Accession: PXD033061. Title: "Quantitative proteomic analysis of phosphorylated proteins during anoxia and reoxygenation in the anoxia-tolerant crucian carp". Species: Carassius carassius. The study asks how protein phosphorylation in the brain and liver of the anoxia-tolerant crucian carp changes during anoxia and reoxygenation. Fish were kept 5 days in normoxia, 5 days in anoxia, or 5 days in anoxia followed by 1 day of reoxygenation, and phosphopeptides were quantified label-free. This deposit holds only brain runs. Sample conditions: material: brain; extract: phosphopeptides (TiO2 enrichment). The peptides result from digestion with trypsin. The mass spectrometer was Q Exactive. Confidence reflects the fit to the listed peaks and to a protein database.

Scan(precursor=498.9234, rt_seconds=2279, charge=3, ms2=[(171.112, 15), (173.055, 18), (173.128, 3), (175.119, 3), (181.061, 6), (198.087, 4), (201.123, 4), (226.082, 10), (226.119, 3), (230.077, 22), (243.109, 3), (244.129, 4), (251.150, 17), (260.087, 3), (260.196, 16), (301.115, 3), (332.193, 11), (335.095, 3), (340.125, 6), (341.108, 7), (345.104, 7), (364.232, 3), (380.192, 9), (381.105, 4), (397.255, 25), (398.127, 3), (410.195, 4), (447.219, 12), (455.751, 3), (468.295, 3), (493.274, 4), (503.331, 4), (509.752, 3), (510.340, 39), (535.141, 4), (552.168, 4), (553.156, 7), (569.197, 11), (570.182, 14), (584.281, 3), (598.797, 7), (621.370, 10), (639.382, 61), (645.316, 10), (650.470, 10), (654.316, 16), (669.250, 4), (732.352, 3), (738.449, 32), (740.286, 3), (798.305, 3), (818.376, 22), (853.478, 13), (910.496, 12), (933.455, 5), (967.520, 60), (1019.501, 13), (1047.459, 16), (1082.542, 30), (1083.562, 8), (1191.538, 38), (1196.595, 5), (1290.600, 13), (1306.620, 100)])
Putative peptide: AVQNDGGDVELHLK
Probability: 0.99
Modifications: none
Elemental formula: C63H103N19O23
Monoisotopic mass: 1493.7474 Da
Bonds covered: 11 of 13
Order not fixed by the main ion series: A1-V2, L13-K14
Identified fragments: b2 (171.112) | int. DG (173.055) | int. ND (230.077) | int. QN (243.109) | int. LH (251.150) | y2 (260.196) | int. DGGD (345.104) | int. LHL (364.232) | int. ELH (380.192) | y3 (397.255) | y8 2+ (455.751) | int. ELHL (493.274) | y4 (510.340) | y11 2+ (598.797) | y5-H2O (621.370) | y5 (639.382) | y12-NH3 2+ (654.316) | y6 (738.449) | b8-NH3 (740.286) | y7 (853.478) | y8 (910.496) | y9 (967.520) | y10 (1082.542) | y11 (1196.595) | y12-H2O (1306.620)